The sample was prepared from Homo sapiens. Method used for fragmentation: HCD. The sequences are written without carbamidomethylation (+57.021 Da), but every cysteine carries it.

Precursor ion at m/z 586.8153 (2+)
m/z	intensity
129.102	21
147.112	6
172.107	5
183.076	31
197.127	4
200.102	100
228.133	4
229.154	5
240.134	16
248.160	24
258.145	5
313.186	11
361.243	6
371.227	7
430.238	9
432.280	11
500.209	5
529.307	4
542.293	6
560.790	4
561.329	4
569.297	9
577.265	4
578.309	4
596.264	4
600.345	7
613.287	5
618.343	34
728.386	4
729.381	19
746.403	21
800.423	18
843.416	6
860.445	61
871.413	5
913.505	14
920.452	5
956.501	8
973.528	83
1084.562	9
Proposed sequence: AQLNQGEAITK
Confidence: high
Competing matches: none close
Modified residues: none
Monoisotopic mass: 1171.6197 Da
Precursor mass error: -3.1 ppm
Intensity explained: 77%
Protein's organism: Homo sapiens
Observed mass: 1171.616 Da
Residues whose order the peaks leave open: A1-Q2, G6-E7
Explained peaks:
| m/z | ion |
|---|---|
| 129.10 | y1-H2O |
| 147.11 | y1 |
| 172.11 | a2 |
| 183.08 | b2-NH3 |
| 200.10 | b2 |
| 228.13 | internal LN |
| 248.16 | y2 |
| 313.19 | b3 |
| 361.24 | y3 |
| 432.28 | y4 |
| 542.29 | y10-H2O 2+ |
| 618.34 | y6 |
| 728.39 | y7-H2O |
| 729.38 | y7-NH3 |
| 746.40 | y7 |
| 843.42 | y8-NH3 |
| 860.45 | y8 |
| 956.50 | y9-NH3 |
| 973.53 | y9 |
| 1084.56 | y10-NH3 |